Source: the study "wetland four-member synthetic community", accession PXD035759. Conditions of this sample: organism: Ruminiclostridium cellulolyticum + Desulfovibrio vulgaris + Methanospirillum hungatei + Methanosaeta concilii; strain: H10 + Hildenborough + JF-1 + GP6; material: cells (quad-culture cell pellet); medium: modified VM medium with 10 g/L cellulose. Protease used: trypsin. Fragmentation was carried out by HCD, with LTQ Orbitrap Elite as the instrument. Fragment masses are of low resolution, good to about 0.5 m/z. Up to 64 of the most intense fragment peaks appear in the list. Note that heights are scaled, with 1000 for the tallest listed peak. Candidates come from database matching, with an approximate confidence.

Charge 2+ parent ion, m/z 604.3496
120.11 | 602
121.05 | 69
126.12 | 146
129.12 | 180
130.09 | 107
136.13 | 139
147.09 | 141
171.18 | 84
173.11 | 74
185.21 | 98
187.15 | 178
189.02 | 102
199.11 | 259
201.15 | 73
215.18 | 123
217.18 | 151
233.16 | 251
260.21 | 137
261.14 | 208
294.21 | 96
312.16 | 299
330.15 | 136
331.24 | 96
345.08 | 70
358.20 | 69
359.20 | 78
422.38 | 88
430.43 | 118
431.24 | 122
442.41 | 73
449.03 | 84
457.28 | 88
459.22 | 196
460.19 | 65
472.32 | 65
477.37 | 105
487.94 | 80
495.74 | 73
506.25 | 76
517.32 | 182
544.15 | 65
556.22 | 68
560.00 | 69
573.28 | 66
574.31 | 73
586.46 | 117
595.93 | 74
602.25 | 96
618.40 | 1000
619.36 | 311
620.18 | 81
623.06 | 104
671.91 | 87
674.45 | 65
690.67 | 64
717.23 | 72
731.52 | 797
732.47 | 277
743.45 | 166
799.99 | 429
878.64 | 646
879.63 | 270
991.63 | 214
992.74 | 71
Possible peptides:
1) ESLFITSGIIK	99%
Mods: none | Calculated monoisotopic mass: 1206.6860 Da | Precursor error: -1.1 ppm | Explained intensity: 59% | Bonds covered: 8 of 10 | Protein match: Ribosomal protein L11 methyltransferase (prmA, B8I303) | Residues: 269-279 | Species: Ruminiclostridium cellulolyticum
Matched peaks: y6 (618.40) | y7 (731.52) | y8 (878.64) | immonium F (120.11) | y6 M+1 (619.36) | b3-H2O (312.16) | y7 M+1 (732.47) | y8 M+1 (879.63) | b2-H2O (199.11) | y9 (991.63) | b4-H2O (459.22) | y5 (517.32) | y1-H2O (129.12) | b2 (217.18) | y1 (147.09) | y2 (260.21) | b3 (330.15) | y4 (430.43) | b4 (477.37) | a2 (189.02) | y9 M+1 (992.74) | b5-NH3 (573.28)